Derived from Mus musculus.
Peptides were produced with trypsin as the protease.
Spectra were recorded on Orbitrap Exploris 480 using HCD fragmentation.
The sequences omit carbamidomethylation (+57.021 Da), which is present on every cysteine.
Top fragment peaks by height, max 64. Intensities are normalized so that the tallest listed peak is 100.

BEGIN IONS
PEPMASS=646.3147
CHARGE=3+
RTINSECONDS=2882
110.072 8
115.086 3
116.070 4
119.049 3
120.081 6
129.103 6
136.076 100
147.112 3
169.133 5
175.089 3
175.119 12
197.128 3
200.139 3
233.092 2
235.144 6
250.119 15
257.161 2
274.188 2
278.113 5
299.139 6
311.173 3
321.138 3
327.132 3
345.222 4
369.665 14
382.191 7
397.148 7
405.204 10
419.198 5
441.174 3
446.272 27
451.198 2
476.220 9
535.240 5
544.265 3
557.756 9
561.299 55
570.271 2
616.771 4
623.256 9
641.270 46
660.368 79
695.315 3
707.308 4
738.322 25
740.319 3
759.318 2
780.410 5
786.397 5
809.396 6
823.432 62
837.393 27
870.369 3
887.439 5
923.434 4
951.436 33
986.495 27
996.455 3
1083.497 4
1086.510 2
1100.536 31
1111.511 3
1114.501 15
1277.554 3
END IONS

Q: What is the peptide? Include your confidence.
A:
1. MIHSGDPVNYYVDTAVR (0.99)

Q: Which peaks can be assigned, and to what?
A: immonium H at 110.072 | immonium Y at 136.076 | internal-PV-CO at 169.133 | y(1)+ at 175.119 | internal-PV at 197.128 | internal-NY-CO at 250.119 | y(2)-NH3+ at 257.161 | y(2)+ at 274.188 | internal-NY at 278.113 | internal-YY-CO at 299.139 | internal-PVN at 311.173 | b(6)++ at 321.138 | internal-YY at 327.132 | y(3)+ at 345.222 | b(7)++ at 369.665 | b(3)+ at 382.191 | internal-HSGD at 397.148 | b(8)++ at 419.198 | internal-NYY at 441.174 | y(4)+ at 446.272 | b(9)++ at 476.220 | b(10)++ at 557.756 | y(5)+ at 561.299 | b(6)-H2O+ at 623.256 | b(6)+ at 641.270 | y(6)+ at 660.368 | b(7)+ at 738.322 | a(8)+ at 809.396 | y(7)+ at 823.432 | b(8)+ at 837.393 | b(9)+ at 951.436 | y(8)+ at 986.495 | a(10)+ at 1086.510 | y(9)+ at 1100.536 | b(10)+ at 1114.501 | b(11)+ at 1277.554